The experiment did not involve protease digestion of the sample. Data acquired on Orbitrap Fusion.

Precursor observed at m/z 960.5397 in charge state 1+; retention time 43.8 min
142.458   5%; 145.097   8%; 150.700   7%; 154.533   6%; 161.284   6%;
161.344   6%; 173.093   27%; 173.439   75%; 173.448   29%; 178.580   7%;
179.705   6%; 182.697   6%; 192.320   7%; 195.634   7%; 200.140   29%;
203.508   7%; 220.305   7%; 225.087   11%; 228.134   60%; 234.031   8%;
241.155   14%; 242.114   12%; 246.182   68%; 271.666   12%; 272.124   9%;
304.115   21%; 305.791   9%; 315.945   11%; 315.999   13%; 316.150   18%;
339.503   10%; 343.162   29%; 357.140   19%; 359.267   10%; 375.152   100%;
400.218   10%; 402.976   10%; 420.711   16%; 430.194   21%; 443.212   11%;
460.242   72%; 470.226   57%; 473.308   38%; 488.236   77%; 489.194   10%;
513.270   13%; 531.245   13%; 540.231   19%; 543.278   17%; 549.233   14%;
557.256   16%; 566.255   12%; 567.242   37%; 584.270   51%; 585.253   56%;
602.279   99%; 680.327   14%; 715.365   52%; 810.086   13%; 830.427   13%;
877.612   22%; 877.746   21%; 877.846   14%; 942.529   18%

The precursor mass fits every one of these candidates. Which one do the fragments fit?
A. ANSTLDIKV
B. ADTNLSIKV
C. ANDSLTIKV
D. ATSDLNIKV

D, which is ATSDLNIKV. Matched ions (b and y): 4 for A, 4 for B, 4 for C and 8 for D.

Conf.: 99%
Labelled peaks: 246.182: y2, 359.267: y3, 473.308: y4, 173.093: b2, 375.152: b4, 488.236: b5, 602.279: b6, 715.365: b7, 357.140: b4-18, 470.226: b5-18, 584.270: b6-18, 585.253: b6-17, 145.097: a2, 460.242: a5, 942.529: precursor-18, 200.140: internal LN-28, 228.134: internal LN, 304.115: internal TSD, 316.150: internal SDL, 343.162: internal DLN, 430.194: internal SDLN